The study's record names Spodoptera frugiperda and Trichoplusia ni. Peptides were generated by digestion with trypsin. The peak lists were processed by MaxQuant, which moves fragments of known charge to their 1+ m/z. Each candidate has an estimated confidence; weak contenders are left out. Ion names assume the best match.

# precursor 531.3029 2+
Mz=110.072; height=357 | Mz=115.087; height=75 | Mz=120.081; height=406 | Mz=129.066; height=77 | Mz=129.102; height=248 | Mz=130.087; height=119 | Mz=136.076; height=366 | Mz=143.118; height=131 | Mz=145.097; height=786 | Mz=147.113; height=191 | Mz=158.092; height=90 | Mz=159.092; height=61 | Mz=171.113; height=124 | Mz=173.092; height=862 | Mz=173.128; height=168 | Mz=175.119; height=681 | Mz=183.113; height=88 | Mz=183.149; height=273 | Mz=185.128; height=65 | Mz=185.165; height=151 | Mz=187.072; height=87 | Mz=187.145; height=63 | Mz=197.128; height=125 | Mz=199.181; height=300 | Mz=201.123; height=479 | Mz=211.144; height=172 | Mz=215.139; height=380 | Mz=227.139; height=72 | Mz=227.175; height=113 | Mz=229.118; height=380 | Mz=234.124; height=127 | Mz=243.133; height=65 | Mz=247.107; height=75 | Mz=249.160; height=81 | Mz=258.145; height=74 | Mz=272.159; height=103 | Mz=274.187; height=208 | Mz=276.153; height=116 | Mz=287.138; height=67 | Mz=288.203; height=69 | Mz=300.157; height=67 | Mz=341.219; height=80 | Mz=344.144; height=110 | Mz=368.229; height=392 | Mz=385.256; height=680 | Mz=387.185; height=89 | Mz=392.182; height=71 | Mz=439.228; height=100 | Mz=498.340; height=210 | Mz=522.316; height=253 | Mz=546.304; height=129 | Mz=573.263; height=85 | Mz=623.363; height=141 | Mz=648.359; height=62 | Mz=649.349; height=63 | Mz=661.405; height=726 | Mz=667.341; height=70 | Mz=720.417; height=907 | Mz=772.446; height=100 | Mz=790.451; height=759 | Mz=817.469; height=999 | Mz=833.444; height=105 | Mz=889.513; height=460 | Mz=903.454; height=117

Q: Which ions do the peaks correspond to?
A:
| m/z | ion |
|---|---|
| 175.119 | y1 |
| 288.203 | y2 |
| 385.256 | y3 |
| 498.340 | y4 |
| 661.405 | y5 |
| 790.451 | y6 |
| 889.513 | y7 |
| 173.092 | b2 |
| 272.159 | b3 |
| 158.092 | y1-NH3 |
| 368.229 | y3-NH3 |
| 145.097 | a2 |
| 143.118 | int(AV-CO) |
| 171.113 | int(AV) |
| 183.149 | int(IP-CO) |
| 201.123 | int(VE-CO) |
| 211.144 | int(IP) |
| 229.118 | int(VE) |
| 300.157 | int(AVE) |
| 392.182 | int(VEY) |
| 136.076 | Imm-Y |

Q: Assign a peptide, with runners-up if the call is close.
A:
- TAVEYIPLR [0.99]

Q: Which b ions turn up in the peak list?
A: b2 and b3.

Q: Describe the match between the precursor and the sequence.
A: The calculated m/z equals 531.3031; accordingly, the error equals -0.4 ppm.